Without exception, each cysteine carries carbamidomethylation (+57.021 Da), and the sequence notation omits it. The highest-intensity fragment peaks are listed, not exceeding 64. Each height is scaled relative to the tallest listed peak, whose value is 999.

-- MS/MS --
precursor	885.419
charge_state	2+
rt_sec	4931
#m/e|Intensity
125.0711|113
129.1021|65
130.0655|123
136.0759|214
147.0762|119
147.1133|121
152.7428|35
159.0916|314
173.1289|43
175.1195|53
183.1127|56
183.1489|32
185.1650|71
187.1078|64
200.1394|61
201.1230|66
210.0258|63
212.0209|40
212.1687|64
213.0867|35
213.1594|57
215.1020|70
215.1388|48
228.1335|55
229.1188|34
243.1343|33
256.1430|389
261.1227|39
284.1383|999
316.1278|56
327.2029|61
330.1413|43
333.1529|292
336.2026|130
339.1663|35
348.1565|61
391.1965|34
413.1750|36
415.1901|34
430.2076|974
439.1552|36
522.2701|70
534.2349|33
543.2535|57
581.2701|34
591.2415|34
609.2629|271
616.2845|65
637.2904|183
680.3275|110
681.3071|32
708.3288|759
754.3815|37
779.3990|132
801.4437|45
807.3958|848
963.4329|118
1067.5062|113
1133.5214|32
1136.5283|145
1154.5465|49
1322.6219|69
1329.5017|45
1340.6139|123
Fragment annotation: 147.0762 [y1]; 333.1529 [y2]; 430.2076 [y3]; 616.2845 [y4]; 963.4329 [y7]; 1133.5214 [y9]; 336.2026 [b3]; 522.2701 [b5]; 637.2904 [b6]; 708.3288 [b7]; 807.3958 [b8]; 1067.5062 [b10]; 1154.5465 [b11]; 1340.6139 [b12]; 316.1278 [y2-17]; 413.1750 [y3-17]; 1136.5283 [b11-18]; 1322.6219 [b12-18]; 779.3990 [a8]; 256.1430 [int WP-28]; 261.1227 [int PY]; 284.1383 [int WP]; 330.1413 [int PYS-18]; 348.1565 [int PYS]; 439.1552 [int HGED]; 534.2349 [int PYSW]; 136.0759 [Imm-Y]; 159.0916 [Imm-W]
Top candidate: VVHGEDAVPYSWPWQ (0.99)
Modified residues: none | Matched intensity: 74% | Cleavages seen: 10 of 14 | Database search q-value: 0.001 | Specificity: one end was not made by the enzyme | Stretches of unproven order: V1-H3, G4-E5, P9-Y10

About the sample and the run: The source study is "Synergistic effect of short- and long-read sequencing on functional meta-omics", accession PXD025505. Sample conditions: organism: human gut metagenome; material: feces; clinical group: healthy; extract: protein fraction from sequential DNA/RNA/protein extraction, in-gel tryptic digest. The proteins had been digested by trypsin. Acquisition was done on Q Exactive HF.